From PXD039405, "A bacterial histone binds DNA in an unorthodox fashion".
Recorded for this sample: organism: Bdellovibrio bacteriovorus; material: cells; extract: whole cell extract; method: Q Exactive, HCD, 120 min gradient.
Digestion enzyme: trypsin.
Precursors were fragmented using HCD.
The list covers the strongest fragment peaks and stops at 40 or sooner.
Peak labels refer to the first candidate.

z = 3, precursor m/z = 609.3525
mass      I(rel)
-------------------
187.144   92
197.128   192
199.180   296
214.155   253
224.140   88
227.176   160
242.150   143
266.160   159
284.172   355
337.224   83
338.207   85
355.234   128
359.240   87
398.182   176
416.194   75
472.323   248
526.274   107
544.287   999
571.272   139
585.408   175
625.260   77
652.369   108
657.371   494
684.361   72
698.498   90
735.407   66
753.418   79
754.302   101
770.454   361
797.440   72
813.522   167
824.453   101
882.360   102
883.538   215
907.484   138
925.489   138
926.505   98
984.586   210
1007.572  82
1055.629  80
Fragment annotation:
y2: 284.17
y4: 544.29
y5: 657.37
y6: 770.45
y7: 883.54
y8: 984.59
y9: 1055.63
b2: 242.15
b3: 355.23
y2-H2O: 266.16
y4-H2O: 526.27
b2-H2O: 224.14
b3-H2O: 337.22
b3-NH3: 338.21
b6-H2O: 652.37
b7-H2O: 753.42
b8-H2O: 824.45
a2: 214.16
internal LL-CO: 199.18
internal LL: 227.18
internal PYH: 398.18
Sequence: QLLISDTATLILPYHK
Est. probability: 0.50
Other contenders: QLLISDTATIILPYHK - 0.50
Observed mass: 1825.036 Da
Probable second peptide in the scan: AHSDDVEAGMDLILIAR/3 at m/z 609.31, with y3 359.24, y4 472.32, y5 585.41, b6 625.26, b7 754.30, y7 813.52, b9 882.36